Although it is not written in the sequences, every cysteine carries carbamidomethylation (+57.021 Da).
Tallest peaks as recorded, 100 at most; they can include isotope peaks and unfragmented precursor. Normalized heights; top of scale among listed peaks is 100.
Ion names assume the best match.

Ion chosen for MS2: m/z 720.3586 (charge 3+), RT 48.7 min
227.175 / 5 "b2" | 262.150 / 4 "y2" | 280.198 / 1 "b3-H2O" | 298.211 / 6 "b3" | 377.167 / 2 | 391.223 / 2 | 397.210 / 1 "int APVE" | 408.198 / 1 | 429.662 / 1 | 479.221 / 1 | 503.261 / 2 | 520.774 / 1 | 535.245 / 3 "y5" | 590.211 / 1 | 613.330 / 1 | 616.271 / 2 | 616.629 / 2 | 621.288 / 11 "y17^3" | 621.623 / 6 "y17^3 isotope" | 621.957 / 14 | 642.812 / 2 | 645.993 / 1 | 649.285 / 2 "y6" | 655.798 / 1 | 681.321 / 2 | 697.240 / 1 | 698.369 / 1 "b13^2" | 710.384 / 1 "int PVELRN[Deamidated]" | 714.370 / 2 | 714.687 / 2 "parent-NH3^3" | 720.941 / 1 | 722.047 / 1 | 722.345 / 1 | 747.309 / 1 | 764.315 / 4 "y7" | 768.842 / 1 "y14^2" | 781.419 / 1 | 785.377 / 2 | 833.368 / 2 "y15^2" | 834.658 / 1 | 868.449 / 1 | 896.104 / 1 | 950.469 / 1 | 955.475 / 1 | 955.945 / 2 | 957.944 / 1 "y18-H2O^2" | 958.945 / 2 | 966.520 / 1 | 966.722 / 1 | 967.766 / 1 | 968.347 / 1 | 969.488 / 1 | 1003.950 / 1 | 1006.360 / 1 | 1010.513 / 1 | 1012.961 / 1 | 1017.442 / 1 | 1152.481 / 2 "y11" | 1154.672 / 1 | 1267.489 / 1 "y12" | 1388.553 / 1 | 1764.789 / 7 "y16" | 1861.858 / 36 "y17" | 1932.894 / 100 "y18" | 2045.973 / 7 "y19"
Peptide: LIAPVELRN[Deamidated]GTTEDNGTDSR, 95%
Modified residues: deamidation on N9; Chemical formula: C88H147N27O36; Precursor mass error: +1.7 ppm; Matched intensity: 76%; Cleavages seen: 12 of 19; Protein: DUF3570 domain-containing protein (SAMN05444388_12510, A0A1M5W928); Residues: 179-198; Organism: Flavobacterium johnsoniae

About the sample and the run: Taxon: Flavobacterium johnsoniae. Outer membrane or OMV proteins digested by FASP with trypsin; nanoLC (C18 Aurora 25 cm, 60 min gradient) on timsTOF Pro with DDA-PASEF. Sample details: medium: CYE medium. Digestion protease: trypsin. Instrument: timsTOF Pro.